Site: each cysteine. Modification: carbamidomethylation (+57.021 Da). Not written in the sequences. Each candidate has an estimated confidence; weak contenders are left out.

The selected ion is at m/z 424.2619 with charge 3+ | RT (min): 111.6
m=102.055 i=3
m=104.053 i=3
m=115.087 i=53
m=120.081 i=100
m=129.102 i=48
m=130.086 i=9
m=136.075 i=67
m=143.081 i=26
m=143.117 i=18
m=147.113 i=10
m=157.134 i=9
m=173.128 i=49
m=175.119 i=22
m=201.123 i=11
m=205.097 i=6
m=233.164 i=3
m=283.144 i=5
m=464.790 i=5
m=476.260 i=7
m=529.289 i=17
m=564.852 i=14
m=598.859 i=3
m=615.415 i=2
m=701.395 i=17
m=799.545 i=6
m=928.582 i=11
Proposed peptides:
1. AASIEALKIVQK (probable, 90%)
PTMs: none; Chemical formula: C57H103N15O17; Calculated monoisotopic mass: 1269.7656 Da; Precursor error: -1.4 ppm; Explained intensity: 36%; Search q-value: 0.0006; Species: Pseudomonas putida; Precursor neutral mass: 1269.764 Da; Order not fixed by the main ion series: S3-I4, A6-L7, K8-Q11
Annotation: {"102.055": "imm E", "115.087": "a2", "129.102": "y1-H2O", "130.086": "y1-NH3", "143.081": "b2", "147.113": "y1", "464.790": "y8 2+", "564.852": "y10 2+", "615.415": "y5", "799.545": "y7", "928.582": "y8"}

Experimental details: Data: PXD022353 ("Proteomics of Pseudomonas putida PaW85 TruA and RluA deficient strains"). The biological material was derived from Pseudomonas putida KT2440. Recorded for this sample: strain: PaW85 (KT2440 isogenic); material: whole cells; genotype: truA deletion; medium: M9 glucose + casamino acids; time: mid-log phase. Digestion of the proteins employed trypsin. MS/MS acquired on LTQ Orbitrap XL.